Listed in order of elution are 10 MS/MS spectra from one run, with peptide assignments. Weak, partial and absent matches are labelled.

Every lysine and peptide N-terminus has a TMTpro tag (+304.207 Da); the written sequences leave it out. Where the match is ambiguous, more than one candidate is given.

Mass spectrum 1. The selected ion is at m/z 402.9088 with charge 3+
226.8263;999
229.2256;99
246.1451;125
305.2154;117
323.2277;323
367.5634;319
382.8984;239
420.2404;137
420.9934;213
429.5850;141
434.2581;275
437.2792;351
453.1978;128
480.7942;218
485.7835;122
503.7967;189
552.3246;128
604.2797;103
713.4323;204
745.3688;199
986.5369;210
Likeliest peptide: unknown
Measured neutral mass: 1205.705 Da

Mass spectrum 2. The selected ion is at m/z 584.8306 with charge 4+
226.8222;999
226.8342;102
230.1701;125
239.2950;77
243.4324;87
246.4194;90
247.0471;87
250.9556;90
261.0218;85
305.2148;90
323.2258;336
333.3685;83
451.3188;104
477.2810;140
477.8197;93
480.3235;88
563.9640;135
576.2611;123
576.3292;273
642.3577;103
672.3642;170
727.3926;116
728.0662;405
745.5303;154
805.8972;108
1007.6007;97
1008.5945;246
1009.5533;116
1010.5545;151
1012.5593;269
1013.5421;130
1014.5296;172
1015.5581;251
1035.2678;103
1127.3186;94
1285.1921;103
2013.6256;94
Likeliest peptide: unidentified
Measured neutral mass: 2335.293 Da

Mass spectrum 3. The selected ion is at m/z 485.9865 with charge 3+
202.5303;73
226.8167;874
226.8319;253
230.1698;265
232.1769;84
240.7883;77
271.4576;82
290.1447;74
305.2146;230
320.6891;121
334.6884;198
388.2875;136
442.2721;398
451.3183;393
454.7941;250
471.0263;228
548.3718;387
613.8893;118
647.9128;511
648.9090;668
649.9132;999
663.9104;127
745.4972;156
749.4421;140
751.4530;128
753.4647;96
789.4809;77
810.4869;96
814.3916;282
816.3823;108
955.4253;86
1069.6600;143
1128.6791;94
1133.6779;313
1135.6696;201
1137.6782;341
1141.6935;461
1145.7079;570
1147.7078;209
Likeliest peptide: no confident match
Measured neutral mass: 1454.938 Da

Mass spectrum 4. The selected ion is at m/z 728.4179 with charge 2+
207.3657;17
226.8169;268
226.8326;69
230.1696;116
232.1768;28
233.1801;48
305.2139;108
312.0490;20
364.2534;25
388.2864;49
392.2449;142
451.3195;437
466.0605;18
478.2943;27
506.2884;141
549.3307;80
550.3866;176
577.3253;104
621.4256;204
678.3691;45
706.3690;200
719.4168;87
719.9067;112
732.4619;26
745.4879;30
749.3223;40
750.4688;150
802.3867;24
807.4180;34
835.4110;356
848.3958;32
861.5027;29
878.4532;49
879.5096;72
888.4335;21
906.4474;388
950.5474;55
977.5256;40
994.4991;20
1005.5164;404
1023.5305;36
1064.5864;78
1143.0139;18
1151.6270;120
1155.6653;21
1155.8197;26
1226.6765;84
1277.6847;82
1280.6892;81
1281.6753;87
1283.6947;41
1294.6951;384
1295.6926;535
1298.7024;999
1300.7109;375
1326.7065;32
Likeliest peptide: no peptide assigned
Measured neutral mass: 1454.821 Da

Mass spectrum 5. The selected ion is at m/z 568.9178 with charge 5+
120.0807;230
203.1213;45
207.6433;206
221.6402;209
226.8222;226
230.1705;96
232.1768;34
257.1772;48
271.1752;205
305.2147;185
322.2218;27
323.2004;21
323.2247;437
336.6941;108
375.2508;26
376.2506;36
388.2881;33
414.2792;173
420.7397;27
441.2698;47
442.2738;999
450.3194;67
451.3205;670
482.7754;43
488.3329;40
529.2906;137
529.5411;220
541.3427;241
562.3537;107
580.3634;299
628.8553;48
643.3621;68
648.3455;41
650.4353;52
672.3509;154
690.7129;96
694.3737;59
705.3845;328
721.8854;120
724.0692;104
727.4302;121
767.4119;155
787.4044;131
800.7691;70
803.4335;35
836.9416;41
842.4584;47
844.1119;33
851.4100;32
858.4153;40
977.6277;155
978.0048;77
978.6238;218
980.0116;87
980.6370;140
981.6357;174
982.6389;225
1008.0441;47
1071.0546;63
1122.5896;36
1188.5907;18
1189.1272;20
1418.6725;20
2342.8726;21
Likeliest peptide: none found
Measured neutral mass: 2839.553 Da

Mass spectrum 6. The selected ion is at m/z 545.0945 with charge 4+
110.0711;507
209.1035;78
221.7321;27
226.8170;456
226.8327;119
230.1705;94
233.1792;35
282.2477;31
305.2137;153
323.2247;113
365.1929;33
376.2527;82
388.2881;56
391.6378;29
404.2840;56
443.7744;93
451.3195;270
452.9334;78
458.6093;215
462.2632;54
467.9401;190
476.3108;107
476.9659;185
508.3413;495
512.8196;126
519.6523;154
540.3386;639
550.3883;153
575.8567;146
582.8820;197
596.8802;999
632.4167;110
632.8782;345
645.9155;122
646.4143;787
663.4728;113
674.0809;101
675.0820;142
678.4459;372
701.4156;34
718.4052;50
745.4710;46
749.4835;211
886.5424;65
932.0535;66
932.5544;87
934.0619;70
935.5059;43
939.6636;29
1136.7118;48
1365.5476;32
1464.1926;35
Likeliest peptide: VDKAGIVHAGIGK
Conf.: firm
Other contenders: none
Modifications: only the fixed ones
Organism: Bdellovibrio bacteriovorus
Measured neutral mass: 2176.349 Da
What each peak is:
ion	m/z
H immonium	110.07
int. HA	209.10
whole tag	305.21
int. VHAG	365.19
b1	404.28
y6^2	443.77
y1	451.32
b3^2	476.31
b8^3	476.97
y2	508.34
b10^3	519.65
b5^2	540.34
b6^2	596.88
b7^2	646.41
y4	678.45
y5	749.48
y6	886.54

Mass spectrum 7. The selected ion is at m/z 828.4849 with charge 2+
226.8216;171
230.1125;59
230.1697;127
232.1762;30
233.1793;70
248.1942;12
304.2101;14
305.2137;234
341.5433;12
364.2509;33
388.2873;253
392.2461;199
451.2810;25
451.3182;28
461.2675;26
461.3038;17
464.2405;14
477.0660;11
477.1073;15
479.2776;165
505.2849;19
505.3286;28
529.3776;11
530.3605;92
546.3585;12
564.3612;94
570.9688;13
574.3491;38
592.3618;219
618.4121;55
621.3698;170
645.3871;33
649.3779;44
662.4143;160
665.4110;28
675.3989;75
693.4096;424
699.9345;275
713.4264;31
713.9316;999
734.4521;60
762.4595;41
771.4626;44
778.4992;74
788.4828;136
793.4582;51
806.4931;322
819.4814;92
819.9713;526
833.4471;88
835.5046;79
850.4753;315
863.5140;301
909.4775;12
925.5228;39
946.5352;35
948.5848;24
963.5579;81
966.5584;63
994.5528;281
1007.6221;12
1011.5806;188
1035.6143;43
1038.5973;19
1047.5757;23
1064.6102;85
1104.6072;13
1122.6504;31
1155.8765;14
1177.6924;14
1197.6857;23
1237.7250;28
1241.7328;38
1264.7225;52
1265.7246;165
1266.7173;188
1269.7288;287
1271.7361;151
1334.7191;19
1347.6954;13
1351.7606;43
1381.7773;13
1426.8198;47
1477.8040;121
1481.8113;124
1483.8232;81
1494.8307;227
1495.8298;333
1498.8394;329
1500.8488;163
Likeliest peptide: no confident match
Measured neutral mass: 1654.955 Da

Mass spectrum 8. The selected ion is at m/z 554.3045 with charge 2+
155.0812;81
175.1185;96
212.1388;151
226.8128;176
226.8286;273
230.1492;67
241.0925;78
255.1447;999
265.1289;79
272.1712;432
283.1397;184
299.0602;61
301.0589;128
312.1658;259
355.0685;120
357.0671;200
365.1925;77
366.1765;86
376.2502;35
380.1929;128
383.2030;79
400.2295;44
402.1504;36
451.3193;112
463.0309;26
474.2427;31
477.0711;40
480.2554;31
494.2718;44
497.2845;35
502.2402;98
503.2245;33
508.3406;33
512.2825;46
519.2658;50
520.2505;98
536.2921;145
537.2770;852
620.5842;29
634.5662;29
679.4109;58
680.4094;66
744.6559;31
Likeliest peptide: unknown
Measured neutral mass: 1106.594 Da

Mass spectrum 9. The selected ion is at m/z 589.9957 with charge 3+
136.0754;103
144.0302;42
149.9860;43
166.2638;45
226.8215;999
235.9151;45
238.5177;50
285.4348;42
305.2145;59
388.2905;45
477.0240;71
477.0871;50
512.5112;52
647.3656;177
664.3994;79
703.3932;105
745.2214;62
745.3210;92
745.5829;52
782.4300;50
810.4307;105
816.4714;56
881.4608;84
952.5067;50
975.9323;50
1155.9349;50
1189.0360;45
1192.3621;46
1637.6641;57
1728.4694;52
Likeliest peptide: EVGGYAALLNGLMR
Conf.: good
Other contenders: none
Modifications: only the fixed ones
Organism: Bdellovibrio bacteriovorus
Measured neutral mass: 1766.965 Da
What each peak is:
ion	m/z
Y immonium	136.08
whole tag	305.21
b4	647.37
y6	703.39
a5	782.43
b5	810.43
y7	816.47
b6	881.46
b7	952.51

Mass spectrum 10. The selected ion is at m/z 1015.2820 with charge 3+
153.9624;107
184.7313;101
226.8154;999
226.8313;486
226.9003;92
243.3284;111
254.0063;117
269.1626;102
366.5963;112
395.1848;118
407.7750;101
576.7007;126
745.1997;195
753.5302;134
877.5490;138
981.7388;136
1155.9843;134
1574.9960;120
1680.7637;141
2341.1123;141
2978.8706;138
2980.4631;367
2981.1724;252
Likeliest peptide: unknown
Measured neutral mass: 3042.824 Da

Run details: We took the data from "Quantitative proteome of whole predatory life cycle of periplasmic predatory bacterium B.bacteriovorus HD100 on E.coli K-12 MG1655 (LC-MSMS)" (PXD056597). The material is from Bdellovibrio bacteriovorus HD100. The study measures the proteome of the predatory bacterium Bdellovibrio bacteriovorus HD100 across its whole predatory life cycle on Escherichia coli K-12 MG1655 prey, sampling from 15 min to 7 h after mixing, plus attack-phase predator and prey-only controls. Each biological replicate (five in total) was TMTpro 18-plex labelled with a pooled reference, then fractionated at high pH before LC-MS/MS. Experimental condition: strain: HD100 and K-12 MG1655; material: cell pellet; genotype: wild type; medium: Ca/HEPES buffer. The protease here was trypsin. Tandem mass spectra were obtained on Orbitrap Fusion Lumos.